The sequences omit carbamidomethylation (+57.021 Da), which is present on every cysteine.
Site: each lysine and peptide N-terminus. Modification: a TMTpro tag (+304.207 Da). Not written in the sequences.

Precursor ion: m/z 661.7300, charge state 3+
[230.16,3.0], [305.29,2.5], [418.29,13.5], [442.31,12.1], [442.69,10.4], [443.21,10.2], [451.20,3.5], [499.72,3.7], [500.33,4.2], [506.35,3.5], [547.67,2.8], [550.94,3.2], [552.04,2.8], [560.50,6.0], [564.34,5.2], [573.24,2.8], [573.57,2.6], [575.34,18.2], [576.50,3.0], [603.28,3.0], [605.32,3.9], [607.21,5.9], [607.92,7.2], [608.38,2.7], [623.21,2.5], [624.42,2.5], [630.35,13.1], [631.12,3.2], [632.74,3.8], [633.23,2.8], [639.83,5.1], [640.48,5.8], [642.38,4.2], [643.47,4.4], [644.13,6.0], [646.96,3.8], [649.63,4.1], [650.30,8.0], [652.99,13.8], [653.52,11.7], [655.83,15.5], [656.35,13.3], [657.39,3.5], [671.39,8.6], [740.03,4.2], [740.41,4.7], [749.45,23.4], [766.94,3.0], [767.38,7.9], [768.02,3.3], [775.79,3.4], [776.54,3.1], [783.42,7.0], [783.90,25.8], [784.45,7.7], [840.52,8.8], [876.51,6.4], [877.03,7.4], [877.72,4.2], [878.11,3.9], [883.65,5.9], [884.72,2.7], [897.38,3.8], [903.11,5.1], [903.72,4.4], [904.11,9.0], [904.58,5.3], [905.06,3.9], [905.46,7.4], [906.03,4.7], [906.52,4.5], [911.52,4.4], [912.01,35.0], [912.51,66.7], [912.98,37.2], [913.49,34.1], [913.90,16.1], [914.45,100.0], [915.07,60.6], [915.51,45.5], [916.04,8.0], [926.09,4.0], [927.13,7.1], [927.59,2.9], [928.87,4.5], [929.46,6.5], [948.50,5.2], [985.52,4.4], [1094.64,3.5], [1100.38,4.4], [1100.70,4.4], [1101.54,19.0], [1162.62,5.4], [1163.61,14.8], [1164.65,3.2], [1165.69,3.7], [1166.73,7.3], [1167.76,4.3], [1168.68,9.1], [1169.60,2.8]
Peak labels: 883.65 y2 +KK, 671.39 y6++, 783.90 y8++ +SH, 418.29 b1 +I, 642.38 b3 +SH, 985.52 b6 +QSQ, 1100.70 b7 +D, 442.31 y2++ or y6-H2O+++, 655.83 precursor-H2O+++, 884.72 y2 13C
Interpretation: ISHQSQDKK 0.90
Mods: only the fixed ones; Elemental formula: C68[13C]21H150N18[15N]6O25; Precursor mass error: -2.5 ppm; Cleavages seen: 4 of 8; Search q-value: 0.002; Source protein: 14 kDa phosphohistidine phosphatase (PHPT1, Q9NRX4); Location: 79-87

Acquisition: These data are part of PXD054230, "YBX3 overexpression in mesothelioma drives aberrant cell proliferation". This sample is of Homo sapiens origin. The sample: material: cultured cells; mixed conditions: mesothelioma patient-derived cell lines 7T, 8T, 13T and healthy primary control cells. The digest was prepared with trypsin. Tandem mass spectra were obtained on Orbitrap Fusion Lumos by means of CID fragmentation. The fragment scans are low resolution (about ±0.5 m/z).